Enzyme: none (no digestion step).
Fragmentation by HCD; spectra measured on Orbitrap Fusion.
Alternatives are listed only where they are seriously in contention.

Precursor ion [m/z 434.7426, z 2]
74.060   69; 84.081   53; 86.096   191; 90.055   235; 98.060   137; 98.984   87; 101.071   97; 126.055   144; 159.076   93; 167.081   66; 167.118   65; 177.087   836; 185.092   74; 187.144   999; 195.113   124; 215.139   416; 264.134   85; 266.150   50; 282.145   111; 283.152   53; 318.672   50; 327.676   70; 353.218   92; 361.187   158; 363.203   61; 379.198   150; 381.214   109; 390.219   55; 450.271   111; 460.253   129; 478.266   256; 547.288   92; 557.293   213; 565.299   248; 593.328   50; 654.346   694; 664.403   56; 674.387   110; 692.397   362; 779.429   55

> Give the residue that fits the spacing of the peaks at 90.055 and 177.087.
Delta = 87.032; match: serine (S) (residue mass 87.032).

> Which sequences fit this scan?
TLPPPSVSA
Assignment confidence: 99%

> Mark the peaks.
* 90.06 = y1
* 177.09 = y2
* 557.29 = y6
* 654.35 = y7
* 215.14 = b2
* 593.33 = b6
* 692.40 = b7
* 779.43 = b8
* 159.08 = y2-H2O
* 674.39 = b7-H2O
* 74.06 = a1
* 187.14 = a2
* 664.40 = a7
* 167.08 = int PS-H2O
* 167.12 = int PP-CO
* 185.09 = int PS
* 195.11 = int PP
* 264.13 = int PPS-H2O
* 282.15 = int PPS
* 379.20 = int PPPS
* 381.21 = int PPSV
* 478.27 = int PPPSV
* 565.30 = int PPPSVS
* 86.10 = L/I immonium